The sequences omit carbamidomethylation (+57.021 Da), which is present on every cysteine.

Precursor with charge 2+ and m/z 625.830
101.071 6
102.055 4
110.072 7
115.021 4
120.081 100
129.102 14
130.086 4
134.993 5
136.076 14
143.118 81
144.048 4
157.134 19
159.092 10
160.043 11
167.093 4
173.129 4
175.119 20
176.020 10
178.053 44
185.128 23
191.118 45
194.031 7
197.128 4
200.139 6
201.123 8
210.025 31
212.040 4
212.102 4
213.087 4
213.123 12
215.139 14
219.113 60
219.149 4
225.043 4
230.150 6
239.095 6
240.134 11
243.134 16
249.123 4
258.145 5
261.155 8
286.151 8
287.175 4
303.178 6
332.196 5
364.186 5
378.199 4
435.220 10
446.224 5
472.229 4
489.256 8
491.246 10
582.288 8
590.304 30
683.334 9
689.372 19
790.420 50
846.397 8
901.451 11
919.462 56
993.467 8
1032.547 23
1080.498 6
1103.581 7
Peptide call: FAIETVTWQR
P(correct): 0.99
Residues whose order the peaks leave open: none
Annotation:
  120.08 imm. F
  219.11 b2
  919.46 y7
  790.42 y6
  191.12 a2
  590.30 y4
  1032.55 y8
  185.13 internal AI
  175.12 y1
  157.13 internal AI-CO
  689.37 y5
  243.13 internal IE
  215.14 internal IE-CO
  901.45 y7-H2O
  159.09 imm. W
  201.12 internal TV
  286.15 y2-NH3
  489.26 y3
  1103.58 y9
  101.07 imm. Q
  303.18 y2
  332.20 b3
  173.13 internal TV-CO
  102.06 imm. E
  472.23 y3-NH3

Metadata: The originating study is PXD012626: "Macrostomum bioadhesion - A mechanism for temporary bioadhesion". The biological source of the sample is Macrostomum lignano. The sample: strain: DV1; material: adhesive footprints. For digestion, trypsin was used. Fragmentation was carried out by HCD, with Q Exactive as the instrument.